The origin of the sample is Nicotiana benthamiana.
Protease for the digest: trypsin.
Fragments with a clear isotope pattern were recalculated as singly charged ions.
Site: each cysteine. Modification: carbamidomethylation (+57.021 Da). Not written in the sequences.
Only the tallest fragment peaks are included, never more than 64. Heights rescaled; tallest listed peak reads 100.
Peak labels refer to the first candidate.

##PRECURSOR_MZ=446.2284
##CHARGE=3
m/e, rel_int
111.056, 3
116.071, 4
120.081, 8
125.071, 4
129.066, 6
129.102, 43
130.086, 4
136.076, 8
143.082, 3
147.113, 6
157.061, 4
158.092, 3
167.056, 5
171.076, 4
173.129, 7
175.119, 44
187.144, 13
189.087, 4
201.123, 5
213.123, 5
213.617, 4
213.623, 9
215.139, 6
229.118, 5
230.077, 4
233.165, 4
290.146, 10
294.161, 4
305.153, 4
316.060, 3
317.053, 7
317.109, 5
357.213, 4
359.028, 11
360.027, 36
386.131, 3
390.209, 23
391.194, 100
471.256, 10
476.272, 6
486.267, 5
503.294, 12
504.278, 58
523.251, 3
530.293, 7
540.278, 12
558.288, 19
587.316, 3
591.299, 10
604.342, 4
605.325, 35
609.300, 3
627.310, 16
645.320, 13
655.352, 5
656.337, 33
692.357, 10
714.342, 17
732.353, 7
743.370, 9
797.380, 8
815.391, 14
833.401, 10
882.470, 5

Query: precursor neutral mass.
That works out to 1335.663 Da: (m/z − 1.00728) × 3.

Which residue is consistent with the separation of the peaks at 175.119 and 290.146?
It works out to 115.027, which fits asparagine (N) with deamidation (residue mass 115.027).

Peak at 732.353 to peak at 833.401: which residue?
The gap is 101.048, which matches threonine (T), residue mass 101.048.

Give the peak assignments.
175.119 is y1 +R | 290.146 is y2 +N[+0.9840] | 391.194 is y3 +T | 504.278 is y4 +L | 605.325 is y5 +T | 692.357 is y6 +S | 357.213 is b3 +KLD | 471.256 is b5 +GG | 558.288 is b6 +S | 645.320 is b7 +S | 732.353 is b8 +S | 833.401 is b9 +T | 158.092 is y1-NH3 | 486.267 is y4-H2O | 587.316 is y5-H2O | 294.161 is y5-H2O 2+ | 540.278 is b6-H2O | 627.310 is b7-H2O | 714.342 is b8-H2O | 815.391 is b9-H2O | 530.293 is a6 | 171.076 is internal ST-H2O | 187.144 is internal TL-CO | 189.087 is internal ST | 201.123 is internal LD-CO | 215.139 is internal TL | 229.118 is internal LD | 230.077 is internal DGG | 317.109 is internal DGGS

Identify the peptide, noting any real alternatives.
KLDGGSSSTLTN[+0.9840]R
Est. probability: 99%

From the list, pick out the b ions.
b3, b5, b6, b7, b8 and b9.